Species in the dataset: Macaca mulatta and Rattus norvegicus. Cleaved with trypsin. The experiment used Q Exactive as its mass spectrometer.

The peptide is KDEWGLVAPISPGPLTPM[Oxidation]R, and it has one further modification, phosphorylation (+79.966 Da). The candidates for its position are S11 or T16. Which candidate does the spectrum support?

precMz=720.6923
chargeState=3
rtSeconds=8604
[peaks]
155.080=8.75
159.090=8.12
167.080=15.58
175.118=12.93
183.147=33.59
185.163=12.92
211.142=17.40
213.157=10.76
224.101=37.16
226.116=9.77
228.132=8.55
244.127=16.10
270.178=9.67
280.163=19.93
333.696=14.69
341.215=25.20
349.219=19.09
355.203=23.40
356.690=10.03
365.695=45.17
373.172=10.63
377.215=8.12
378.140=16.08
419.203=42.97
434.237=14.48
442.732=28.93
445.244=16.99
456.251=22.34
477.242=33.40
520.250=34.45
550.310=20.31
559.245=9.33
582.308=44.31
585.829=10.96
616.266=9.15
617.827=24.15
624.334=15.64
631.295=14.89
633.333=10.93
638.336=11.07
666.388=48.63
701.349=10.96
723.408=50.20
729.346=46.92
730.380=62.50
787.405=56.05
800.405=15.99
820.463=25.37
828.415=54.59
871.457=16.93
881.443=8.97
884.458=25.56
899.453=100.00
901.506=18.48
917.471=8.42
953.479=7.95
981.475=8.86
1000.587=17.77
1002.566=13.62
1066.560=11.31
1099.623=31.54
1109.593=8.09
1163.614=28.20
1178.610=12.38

When tested against y_6 2+ at 365.695, y_6 at 730.380 and y_7 at 787.405, the placement at S11 holds and the placement at T16 does not. The modified residue is S11: KDEWGLVAPIS[Phospho]PGPLTPM[Oxidation]R.

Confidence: high
Peaks accounted for: 175.118 -> y_1, 419.203 -> y_3, 520.250 -> y_4, 633.333 -> y_5, 730.380 -> y_6, 365.695 -> y_6 2+, 787.405 -> y_7, 884.458 -> y_8, 442.732 -> y_8 2+, 631.295 -> y_11 2+, 244.127 -> b_2, 373.172 -> b_3, 559.245 -> b_4, 616.266 -> b_5, 729.346 -> b_6, 828.415 -> b_7, 899.453 -> b_8, 1109.593 -> b_10, 355.203 -> y_3-CH4SO, 456.251 -> y_4-CH4SO, 666.388 -> y_6-CH4SO, 333.696 -> y_6-CH4SO 2+, 356.690 -> y_6-H2O 2+, 723.408 -> y_7-CH4SO, 820.463 -> y_8-CH4SO, 953.479 -> y_9-H3PO4, 477.242 -> y_9-H3PO4 2+, 1066.560 -> y_10-H3PO4, 1163.614 -> y_11-H3PO4, 582.308 -> y_11-H3PO4 2+, 617.827 -> y_12-H3PO4 2+, 226.116 -> b_2-H2O, 881.443 -> b_8-H2O, 1178.610 -> b_11-H3PO4, 638.336 -> b_12-H3PO4 2+, 701.349 -> a_6, 871.457 -> a_8, 155.080 -> int PG, 183.147 -> int PI-CO, 185.163 -> int LV-CO, 211.142 -> int PI, 213.157 -> int LV, 270.178 -> int GLV, 341.215 -> int GLVA, 378.140 -> int PIS[Phospho], 159.090 -> immonium W